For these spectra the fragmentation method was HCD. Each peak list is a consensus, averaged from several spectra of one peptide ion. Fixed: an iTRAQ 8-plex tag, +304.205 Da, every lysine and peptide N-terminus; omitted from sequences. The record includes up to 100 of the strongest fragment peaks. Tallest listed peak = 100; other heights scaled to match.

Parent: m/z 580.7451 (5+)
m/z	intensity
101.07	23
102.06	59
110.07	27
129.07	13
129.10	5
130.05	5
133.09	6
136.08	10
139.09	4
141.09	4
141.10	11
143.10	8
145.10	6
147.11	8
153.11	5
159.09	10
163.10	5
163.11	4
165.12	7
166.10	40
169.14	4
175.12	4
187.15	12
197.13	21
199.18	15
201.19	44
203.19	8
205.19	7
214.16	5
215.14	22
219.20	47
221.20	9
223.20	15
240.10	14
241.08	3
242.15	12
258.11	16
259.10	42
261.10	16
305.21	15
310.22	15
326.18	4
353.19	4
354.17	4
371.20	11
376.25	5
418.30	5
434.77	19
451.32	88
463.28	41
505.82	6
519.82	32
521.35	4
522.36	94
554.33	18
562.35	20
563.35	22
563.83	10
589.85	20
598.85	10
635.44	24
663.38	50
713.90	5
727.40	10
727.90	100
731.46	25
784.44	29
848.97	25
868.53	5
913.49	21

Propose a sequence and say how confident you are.
AEILHGISAEELEQLITLIAK, confident, 99%

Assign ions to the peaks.
- 101.07: imm(Q)
- 102.06: imm(E)
- 110.07: imm(H)
- 187.15: internal IT-CO
- 197.13: internal IT-H2O
- 214.16: internal QL-CO
- 215.14: internal IT
- 240.10: internal EQ-H2O
- 241.08: internal EE-H2O
- 242.15: internal QL
- 258.11: internal EQ
- 259.10: internal EE
- 305.21: whole tag
- 353.19: internal LEQ-H2O
- 371.20: internal LEQ
- 376.25: b1
- 434.77: b5²⁺
- 451.32: y1
- 463.28: b6²⁺
- 519.82: b7²⁺
- 522.36: y2
- 554.33: b8-H2O²⁺
- 589.85: b9-H2O²⁺
- 598.85: b9²⁺
- 635.44: y3
- 663.38: b10²⁺
- 727.90: b11²⁺
- 731.46: b4
- 784.44: b12²⁺
- 848.97: b13²⁺
- 868.53: b5

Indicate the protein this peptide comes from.
Transcriptional regulator SlyA (slyA, P0A8W2), residues 112 to 132.

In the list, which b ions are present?
b1, b4, b5, b6, b7, b9, b10, b11, b12 and b13.